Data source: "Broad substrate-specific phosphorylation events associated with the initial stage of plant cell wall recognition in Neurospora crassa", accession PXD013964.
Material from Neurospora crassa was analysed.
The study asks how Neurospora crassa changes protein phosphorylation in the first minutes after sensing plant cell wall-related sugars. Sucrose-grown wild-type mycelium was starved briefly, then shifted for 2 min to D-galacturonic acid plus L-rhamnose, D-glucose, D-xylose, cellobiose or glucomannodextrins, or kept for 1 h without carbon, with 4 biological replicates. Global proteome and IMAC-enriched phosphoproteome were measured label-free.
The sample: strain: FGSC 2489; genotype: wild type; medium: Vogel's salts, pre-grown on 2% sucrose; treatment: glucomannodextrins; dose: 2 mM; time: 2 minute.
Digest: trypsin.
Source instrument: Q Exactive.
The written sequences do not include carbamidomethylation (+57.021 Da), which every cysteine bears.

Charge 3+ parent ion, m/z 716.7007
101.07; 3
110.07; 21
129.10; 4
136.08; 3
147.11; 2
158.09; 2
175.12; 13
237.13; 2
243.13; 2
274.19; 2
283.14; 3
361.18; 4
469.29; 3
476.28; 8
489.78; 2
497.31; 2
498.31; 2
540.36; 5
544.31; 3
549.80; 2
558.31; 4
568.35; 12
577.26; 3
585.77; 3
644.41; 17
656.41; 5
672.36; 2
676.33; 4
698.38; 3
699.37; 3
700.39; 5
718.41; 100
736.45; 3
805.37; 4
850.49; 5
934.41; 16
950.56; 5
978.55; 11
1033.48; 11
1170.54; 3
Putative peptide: RVVNVPANQHVEEVSEGER
Conf.: very high
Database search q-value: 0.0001
Protein: Small ribosomal subunit protein mS41 (fyv4, Q1K6Q3)
Observed mass: 2147.080 Da
Stretches of unproven order: R1-N4, P6-A7, S15-E16, G17-E18
Annotation:
101.07 Q immonium
110.07 H immonium
158.09 y1-17
175.12 y1
237.13 int(HV)
283.14 int(PAN)
361.18 y3
469.29 b4
489.78 b9(2+)
540.36 a5
549.80 b10-17(2+)
558.31 b10(2+)
568.35 b5
577.26 y5
585.77 y10(2+)
672.36 b12(2+)
676.33 y6
736.45 b7
805.37 y7
850.49 b8
934.41 y8
950.56 a9
978.55 b9
1033.48 y9
1170.54 y10